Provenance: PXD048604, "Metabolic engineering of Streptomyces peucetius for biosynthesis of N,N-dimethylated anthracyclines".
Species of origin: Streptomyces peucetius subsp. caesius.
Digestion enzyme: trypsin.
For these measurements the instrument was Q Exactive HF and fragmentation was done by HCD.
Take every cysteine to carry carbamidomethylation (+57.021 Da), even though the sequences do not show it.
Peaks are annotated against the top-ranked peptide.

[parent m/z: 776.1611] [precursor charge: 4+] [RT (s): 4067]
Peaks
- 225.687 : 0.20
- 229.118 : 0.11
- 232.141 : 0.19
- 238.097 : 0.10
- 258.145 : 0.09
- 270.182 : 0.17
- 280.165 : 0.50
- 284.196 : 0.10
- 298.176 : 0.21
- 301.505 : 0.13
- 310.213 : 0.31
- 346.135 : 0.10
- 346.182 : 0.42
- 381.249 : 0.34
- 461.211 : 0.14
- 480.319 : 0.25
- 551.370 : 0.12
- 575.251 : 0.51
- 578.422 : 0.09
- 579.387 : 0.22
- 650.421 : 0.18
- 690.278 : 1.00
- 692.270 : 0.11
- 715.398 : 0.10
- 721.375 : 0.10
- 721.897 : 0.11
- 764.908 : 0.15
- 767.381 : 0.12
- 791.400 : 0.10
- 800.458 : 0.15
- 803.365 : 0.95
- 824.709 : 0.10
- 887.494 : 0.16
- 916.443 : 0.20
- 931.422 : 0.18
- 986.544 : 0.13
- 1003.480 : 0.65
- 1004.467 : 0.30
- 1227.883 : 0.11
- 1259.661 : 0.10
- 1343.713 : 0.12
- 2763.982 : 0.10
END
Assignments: 232.141 = y2 +GR; 346.182 = y3 +N; 461.211 = y4 +D; 575.251 = y5 +N; 690.278 = y6 +D; 803.365 = y7 +L; 916.443 = y8 +I; 1003.480 = y9 +S; 270.182 = b3 +VGL; 480.319 = b5 +PL; 579.387 = b6 +V; 650.421 = b7 +A; 229.118 = int. LD; 280.165 = int. SPI-H2O; 284.196 = int. LVA; 298.176 = int. SPI; 310.213 = int. PLV; 381.249 = int. GLPL
ID: VGLPLVAVATNLAHDGLCSPISILDNDNGR
Match confidence: 90%
PTMs: only the fixed ones | Monoisotopic mass: 3100.5975 Da | Intensity explained: 68% | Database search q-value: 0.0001 | Residues the ladder does not order: V1-L3, P4-L5, V8-I21, G29-R30